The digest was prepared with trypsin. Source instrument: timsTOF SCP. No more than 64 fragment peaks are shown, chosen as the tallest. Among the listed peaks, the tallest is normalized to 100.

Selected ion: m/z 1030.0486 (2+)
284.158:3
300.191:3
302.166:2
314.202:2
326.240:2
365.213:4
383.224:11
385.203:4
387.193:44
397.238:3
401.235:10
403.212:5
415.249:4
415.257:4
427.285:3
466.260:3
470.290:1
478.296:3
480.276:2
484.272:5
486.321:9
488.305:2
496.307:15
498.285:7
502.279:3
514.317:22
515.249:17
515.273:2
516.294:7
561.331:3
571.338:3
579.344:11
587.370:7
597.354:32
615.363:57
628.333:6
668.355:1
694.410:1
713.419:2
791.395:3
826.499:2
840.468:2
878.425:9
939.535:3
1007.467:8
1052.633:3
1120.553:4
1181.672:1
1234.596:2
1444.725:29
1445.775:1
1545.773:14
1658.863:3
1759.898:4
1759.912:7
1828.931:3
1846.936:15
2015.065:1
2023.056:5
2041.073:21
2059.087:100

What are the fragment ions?
ion	m/z
y3	387.193
y4	515.249
y5	628.333
y6	791.395
y7	878.425
y8	1007.467
y9	1120.553
y10	1234.596
y12	1444.725
y13	1545.773
y14	1658.863
y15	1759.912
y16	1846.936
b3	300.191
b4	401.235
b5	514.317
b6	615.363
b9	939.535
b10	1052.633
b11	1181.672
y16-H2O	1828.931
b4-H2O	383.224
b5-H2O	496.307
b6-H2O	597.354
b7-H2O	694.410
a5	486.321
a6	587.370
precursor	2059.087
int. STL-H2O	284.158
int. STL	302.166
int. STLT	403.212

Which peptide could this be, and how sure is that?
LVSTLTPLNLESYLQPDR (99%)

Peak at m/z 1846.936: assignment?
You are looking at y16 at m/z 1846.936, which corresponds to the last 16 residues (STLTPLNLESYLQPDR), charge 1+.